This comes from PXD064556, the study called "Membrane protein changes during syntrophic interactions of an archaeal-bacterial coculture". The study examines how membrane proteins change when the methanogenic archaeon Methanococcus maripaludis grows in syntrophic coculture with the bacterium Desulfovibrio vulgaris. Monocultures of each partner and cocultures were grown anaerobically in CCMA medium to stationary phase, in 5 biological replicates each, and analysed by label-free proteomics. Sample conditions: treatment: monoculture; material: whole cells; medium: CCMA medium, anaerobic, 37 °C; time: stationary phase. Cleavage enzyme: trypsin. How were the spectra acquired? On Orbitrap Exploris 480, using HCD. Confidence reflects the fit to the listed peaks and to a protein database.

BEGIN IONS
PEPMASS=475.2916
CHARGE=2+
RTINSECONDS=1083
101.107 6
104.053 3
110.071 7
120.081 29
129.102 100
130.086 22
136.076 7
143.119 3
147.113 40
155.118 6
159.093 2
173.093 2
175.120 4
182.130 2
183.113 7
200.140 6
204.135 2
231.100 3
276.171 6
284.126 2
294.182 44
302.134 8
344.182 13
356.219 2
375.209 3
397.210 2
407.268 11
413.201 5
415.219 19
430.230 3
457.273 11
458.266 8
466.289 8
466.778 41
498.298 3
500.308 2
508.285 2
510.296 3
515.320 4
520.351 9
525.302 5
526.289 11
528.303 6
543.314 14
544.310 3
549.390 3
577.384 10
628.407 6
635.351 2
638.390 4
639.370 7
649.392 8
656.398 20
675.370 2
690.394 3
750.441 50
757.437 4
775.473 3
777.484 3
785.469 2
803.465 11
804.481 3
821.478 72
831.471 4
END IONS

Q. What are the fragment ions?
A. 147.11 [y1], 294.18 [y2], 407.27 [y3], 520.35 [y4], 649.39 [y5], 750.44 [y6], 821.48 [y7], 200.14 [b2], 430.23 [b4], 543.31 [b5], 656.40 [b6], 803.47 [b7], 129.10 [y1-H2O], 130.09 [y1-NH3], 276.17 [y2-H2O], 182.13 [b2-H2O], 183.11 [b2-NH3], 413.20 [b4-NH3], 525.30 [b5-H2O], 526.29 [b5-NH3], 638.39 [b6-H2O], 639.37 [b6-NH3], 101.11 [a1], 515.32 [a5], 628.41 [a6], 775.47 [a7], 466.29 [precursor-H2O^2+], 466.78 [precursor-NH3^2+], 173.09 [int(AT)], 231.10 [int(TE)], 284.13 [int(ATE-H2O)], 302.13 [int(ATE)], 344.18 [int(TEL)], 356.22 [int(ELI)], 415.22 [int(ATEL)], 120.08 [immonium F]

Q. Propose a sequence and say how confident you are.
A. KATELIFK
Match confidence: high

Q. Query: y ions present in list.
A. y1, y2, y3, y4, y5, y6 and y7.